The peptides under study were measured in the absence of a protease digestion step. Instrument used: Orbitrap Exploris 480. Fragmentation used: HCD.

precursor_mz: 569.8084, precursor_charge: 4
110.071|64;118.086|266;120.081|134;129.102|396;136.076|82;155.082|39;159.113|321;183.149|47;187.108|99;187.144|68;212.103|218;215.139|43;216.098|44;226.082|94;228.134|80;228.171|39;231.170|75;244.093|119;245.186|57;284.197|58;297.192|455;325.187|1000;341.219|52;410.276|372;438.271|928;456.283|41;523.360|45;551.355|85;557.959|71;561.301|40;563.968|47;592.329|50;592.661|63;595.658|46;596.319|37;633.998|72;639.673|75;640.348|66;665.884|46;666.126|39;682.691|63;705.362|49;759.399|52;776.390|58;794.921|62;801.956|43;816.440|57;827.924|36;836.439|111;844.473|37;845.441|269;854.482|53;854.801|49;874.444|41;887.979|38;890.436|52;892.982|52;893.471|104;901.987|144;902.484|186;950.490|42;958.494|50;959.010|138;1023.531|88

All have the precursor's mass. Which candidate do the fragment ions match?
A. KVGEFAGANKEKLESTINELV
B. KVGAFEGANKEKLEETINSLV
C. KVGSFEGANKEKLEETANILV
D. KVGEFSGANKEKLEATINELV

The answer is D, KVGEFSGANKEKLEATINELV. Tally of matched b and y ions: 13 for A, 6 for B, 10 for C and 16 for D.

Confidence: 99%
Assignments: 118.086 -> y1; 120.081 -> imm(F); 216.098 -> int(SGA); 228.171 -> b2; 231.170 -> y2; 561.301 -> b5; 563.968 -> b16^3; 639.673 -> b18^3; 682.691 -> b19^3; 705.362 -> b7; 759.399 -> b14^2; 776.390 -> b8; 794.921 -> b15^2; 836.439 -> b16-18^2; 845.441 -> b16^2; 890.436 -> b9; 892.982 -> b17-18^2; 893.471 -> b17-17^2; 901.987 -> b17^2; 902.484 -> b17^2 M+1; 950.490 -> b18-17^2; 959.010 -> b18^2; 1023.531 -> b19^2